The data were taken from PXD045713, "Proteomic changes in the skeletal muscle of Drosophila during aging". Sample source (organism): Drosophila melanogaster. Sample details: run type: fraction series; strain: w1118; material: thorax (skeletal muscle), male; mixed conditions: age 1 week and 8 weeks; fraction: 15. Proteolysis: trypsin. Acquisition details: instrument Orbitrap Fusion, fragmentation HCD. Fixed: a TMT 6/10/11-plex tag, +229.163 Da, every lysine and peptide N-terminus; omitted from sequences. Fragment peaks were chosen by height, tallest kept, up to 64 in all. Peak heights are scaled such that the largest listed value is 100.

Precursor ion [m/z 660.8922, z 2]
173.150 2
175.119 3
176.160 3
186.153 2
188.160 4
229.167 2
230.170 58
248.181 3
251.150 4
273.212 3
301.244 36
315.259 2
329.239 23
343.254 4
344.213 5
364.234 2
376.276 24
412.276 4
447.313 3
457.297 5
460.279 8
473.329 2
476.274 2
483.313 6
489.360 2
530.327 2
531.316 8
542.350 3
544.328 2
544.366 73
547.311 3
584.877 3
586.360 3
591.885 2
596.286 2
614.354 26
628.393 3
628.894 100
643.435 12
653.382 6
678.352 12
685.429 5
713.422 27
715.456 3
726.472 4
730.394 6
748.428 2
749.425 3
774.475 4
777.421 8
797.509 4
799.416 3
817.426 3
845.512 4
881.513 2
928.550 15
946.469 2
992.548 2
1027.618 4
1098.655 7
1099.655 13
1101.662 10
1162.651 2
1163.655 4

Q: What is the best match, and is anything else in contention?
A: VM(ox)AMVPAK
Estimated confidence: 0.98
Next best: none

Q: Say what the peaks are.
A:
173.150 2 n/a
175.119 3 n/a
176.160 3 n/a
186.153 2 n/a
188.160 4 n/a
229.167 2 n/a
230.170 58 intact tag
248.181 3 n/a
251.150 4 n/a
273.212 3 n/a
301.244 36 a1
315.259 2 n/a
329.239 23 b1
343.254 4 n/a
344.213 5 n/a
364.234 2 n/a
376.276 24 y1
412.276 4 b2-CH4SO
447.313 3 y2
457.297 5 n/a
460.279 8 n/a
473.329 2 n/a
476.274 2 b2
483.313 6 b3-CH4SO
489.360 2 n/a
530.327 2 n/a
531.316 8 n/a
542.350 3 n/a
544.328 2 n/a
544.366 73 y3
547.311 3 b3
584.877 3 n/a
586.360 3 n/a
591.885 2 n/a
596.286 2 n/a
614.354 26 b4-CH4SO
628.393 3 n/a
628.894 100 parent-CH4SO++
643.435 12 y4
653.382 6 n/a
678.352 12 b4
685.429 5 n/a
713.422 27 b5-CH4SO
715.456 3 n/a
726.472 4 n/a
730.394 6 n/a
748.428 2 n/a
749.425 3 a5
774.475 4 y5
777.421 8 b5
797.509 4 n/a
799.416 3 n/a
817.426 3 n/a
845.512 4 y6
881.513 2 b7-CH4SO
928.550 15 y7-CH4SO
946.469 2 n/a
992.548 2 y7
1027.618 4 n/a
1098.655 7 n/a
1099.655 13 n/a
1101.662 10 n/a
1162.651 2 n/a
1163.655 4 n/a

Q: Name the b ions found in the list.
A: b1, b2, b3, b4 and b5.

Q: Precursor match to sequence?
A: By calculation the m/z is 660.8928, which means an error of -0.9 ppm.

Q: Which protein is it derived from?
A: Fatty acid synthase (FASN1, B7Z001), residues 1642 to 1649; number of other genes with the same peptide: 1.

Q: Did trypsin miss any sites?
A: No missed cleavages.